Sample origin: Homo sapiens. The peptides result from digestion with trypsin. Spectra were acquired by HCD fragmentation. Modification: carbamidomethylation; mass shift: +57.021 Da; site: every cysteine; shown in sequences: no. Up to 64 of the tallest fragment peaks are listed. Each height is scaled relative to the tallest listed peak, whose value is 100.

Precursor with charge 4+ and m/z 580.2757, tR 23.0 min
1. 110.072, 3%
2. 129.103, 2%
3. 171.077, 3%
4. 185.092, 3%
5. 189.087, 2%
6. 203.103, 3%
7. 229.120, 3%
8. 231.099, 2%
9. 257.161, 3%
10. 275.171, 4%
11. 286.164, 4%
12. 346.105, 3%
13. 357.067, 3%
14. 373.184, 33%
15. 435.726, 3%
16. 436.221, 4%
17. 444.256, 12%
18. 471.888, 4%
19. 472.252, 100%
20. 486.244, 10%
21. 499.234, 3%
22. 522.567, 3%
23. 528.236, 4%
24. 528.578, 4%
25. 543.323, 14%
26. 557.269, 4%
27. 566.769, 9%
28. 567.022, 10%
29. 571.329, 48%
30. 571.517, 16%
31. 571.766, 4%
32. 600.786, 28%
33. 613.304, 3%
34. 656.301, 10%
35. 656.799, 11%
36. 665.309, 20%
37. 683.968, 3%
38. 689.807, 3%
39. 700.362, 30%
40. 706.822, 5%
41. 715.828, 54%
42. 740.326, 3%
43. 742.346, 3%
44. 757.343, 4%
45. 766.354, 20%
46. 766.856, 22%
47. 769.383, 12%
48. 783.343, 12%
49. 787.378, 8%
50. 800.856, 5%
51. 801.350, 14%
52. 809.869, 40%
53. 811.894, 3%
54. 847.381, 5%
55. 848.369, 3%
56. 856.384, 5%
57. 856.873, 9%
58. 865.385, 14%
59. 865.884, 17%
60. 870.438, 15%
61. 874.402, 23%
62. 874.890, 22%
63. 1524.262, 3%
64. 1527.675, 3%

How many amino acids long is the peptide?
20 residues.

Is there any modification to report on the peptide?
No modifications to list.

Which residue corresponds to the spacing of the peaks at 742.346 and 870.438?
For a gap of 128.092, the match is lysine (K), with residue mass 128.095.

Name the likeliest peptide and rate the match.
RSEVVESTTESQDKENSHQK
Conf.: very high
Alternative assignments: nothing close

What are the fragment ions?
immonium H	110.072
y1-18	129.103
int ST-18	171.077
int TT-18	185.092
int ST	189.087
int TT	203.103
int EV	229.120
int TE	231.099
y2-18	257.161
y2	275.171
b5^2	286.164
b3	373.184
y7^2	435.726
a4	444.256
b4	472.252
b9-18^2	486.244
a5	543.323
y9^2	557.269
b5	571.329
y10^2	600.786
y5	613.304
y11-18^2	656.301
y11-17^2	656.799
y11^2	665.309
b6	700.362
y12-18^2	706.822
y12^2	715.828
y6	742.346
y13-18^2	757.343
y13^2	766.354
y13^2 isotope	766.856
b7-18	769.383
y14-18^2	800.856
y14-17^2	801.350
y14^2	809.869
y15-18^2	865.385
y15-17^2	865.884
y7	870.438
y15^2	874.402